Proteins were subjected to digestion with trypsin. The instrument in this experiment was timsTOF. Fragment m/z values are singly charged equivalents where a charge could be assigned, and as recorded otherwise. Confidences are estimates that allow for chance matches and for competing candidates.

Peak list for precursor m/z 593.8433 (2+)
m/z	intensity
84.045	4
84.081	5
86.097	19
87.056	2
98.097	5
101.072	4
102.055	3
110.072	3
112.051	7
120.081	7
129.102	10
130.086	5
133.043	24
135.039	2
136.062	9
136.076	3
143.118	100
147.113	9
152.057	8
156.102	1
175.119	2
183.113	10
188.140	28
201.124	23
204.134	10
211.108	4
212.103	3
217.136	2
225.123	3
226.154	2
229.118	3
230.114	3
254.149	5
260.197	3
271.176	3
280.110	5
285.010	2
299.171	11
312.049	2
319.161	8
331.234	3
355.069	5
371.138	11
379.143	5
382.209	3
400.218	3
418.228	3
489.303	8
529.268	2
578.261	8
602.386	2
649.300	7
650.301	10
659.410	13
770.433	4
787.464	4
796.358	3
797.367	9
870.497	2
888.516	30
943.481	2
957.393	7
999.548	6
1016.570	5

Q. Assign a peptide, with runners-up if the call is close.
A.
- [Carbamidomethyl]-LQTQGLGTALK	highly likely, 90%

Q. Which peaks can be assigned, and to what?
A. 147.113: y1 +K, 260.197: y2 +L, 331.234: y3 +A, 489.303: y5 +GT, 602.386: y6 +L, 659.410: y7 +G, 787.464: y8 +Q, 888.516: y9 +T, 1016.570: y10 +Q, 299.171: b2 +[Carbamidomethyl]-LQ, 400.218: b3 +T, 129.102: y1-H2O, 130.086: y1-NH3, 770.433: y8-NH3, 870.497: y9-H2O, 999.548: y10-NH3, 382.209: b3-H2O, 143.118: a1, 271.176: a2, 212.103: int(QT-H2O), 230.114: int(QT), 84.045: imm. Q-NH3, 84.081: imm. K-NH3, 86.097: imm. L/I, 101.072: imm. Q